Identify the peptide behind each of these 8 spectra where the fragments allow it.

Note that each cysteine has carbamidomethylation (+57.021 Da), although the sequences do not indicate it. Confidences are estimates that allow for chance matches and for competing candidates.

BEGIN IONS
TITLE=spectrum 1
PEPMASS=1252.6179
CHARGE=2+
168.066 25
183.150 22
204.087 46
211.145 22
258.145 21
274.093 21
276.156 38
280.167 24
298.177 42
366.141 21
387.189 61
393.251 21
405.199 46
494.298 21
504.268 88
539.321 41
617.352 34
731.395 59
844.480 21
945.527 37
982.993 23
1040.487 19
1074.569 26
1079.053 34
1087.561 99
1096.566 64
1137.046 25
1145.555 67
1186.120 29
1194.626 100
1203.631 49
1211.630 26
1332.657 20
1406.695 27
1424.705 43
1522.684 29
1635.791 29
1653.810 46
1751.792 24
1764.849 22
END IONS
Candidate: ITPLSLQTQGSS(+79.97)HETLNIVEEK
Certainty: 60%
Close rivals: ITPLSLQTQGS(+79.97)SHETLNIVEEK (35%)
The site of the modification is ambiguous.
Assignments, taking the likeliest candidate:
- y2, 276.156
- y3, 405.199
- y4, 504.268
- y5, 617.352
- y6, 731.395
- y7, 844.480
- y8, 945.527
- y9, 1074.569
- y10, 1211.630
- y13, 1522.684
- y15, 1751.792
- y18^2, 1040.487
- y20^2, 1145.555
- y2-18, 258.145
- y3-18, 387.189
- y13-98, 1424.705
- y15-98, 1653.810
- y20-98^2, 1096.566
- y20-17^2, 1137.046
- b5-18, 494.298
- precursor-98^2, 1203.631
- internal-PL-28, 183.150
- internal-PL, 211.145
- internal-PLS-18, 280.167
- internal-PLS, 298.177
- internal-PLSLQ, 539.321

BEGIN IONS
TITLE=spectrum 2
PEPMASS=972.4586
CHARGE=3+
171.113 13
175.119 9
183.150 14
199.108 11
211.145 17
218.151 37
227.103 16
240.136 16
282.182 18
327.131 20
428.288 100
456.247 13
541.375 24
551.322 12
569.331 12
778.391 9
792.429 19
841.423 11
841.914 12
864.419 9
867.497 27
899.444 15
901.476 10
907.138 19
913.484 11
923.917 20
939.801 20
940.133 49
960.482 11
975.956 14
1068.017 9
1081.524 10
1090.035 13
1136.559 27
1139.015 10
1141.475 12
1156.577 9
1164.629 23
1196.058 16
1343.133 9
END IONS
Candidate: no peptide assigned

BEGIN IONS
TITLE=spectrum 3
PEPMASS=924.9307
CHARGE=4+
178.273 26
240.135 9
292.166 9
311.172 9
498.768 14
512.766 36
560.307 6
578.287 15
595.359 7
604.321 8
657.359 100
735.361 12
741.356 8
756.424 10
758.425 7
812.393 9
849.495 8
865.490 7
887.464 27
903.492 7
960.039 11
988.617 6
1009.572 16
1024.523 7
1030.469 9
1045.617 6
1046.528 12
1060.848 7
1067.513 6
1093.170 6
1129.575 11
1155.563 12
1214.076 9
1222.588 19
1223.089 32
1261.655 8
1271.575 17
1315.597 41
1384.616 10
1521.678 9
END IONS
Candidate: none found

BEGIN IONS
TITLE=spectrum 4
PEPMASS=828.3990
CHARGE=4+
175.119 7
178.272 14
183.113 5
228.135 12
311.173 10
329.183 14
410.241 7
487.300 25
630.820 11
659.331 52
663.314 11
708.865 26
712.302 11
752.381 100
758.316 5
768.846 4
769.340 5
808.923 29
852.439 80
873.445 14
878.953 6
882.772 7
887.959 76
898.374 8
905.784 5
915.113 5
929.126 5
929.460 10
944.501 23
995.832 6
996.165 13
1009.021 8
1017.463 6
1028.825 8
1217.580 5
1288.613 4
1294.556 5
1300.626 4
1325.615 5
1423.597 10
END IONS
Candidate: unknown

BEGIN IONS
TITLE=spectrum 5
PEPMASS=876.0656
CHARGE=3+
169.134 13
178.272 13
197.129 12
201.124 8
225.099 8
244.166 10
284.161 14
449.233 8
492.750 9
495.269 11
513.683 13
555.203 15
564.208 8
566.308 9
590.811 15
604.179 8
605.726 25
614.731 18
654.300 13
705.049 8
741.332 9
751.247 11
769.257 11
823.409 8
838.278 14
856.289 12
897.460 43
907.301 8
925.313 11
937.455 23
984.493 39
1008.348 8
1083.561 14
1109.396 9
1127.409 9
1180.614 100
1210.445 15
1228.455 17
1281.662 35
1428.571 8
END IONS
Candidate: no peptide assigned

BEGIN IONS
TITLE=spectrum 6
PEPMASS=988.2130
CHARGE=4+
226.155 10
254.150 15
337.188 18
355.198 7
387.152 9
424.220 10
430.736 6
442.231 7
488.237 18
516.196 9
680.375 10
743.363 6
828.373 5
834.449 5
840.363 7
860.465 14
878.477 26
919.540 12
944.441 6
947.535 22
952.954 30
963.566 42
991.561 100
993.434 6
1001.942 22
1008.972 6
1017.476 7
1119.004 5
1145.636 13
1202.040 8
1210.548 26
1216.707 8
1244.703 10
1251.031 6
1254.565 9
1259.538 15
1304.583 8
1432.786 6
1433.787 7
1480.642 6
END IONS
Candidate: unknown

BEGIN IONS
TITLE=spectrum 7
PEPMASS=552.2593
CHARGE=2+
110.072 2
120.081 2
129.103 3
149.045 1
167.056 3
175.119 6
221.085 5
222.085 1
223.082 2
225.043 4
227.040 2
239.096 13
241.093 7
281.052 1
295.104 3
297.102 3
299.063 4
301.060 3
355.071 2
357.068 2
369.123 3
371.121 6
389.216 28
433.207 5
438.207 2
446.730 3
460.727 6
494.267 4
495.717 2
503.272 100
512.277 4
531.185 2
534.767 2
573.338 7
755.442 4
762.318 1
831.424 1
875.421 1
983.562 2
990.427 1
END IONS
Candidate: no reliable match

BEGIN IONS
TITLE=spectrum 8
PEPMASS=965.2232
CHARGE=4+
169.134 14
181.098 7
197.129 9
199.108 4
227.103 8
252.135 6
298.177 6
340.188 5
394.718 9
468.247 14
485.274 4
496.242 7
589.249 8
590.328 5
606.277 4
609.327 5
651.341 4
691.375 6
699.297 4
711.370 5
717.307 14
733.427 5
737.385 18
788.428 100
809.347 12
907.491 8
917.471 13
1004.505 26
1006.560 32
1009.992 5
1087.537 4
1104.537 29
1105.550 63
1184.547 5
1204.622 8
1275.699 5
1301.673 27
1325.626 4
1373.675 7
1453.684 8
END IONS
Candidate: no peptide assigned

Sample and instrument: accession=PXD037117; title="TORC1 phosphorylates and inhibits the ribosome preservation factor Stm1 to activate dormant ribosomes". The study's record names Saccharomyces cerevisiae and Homo sapiens. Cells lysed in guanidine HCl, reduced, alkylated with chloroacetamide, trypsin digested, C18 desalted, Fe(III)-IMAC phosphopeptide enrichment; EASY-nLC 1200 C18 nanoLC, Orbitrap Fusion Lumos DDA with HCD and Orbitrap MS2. Spectrometer: Orbitrap Fusion Lumos.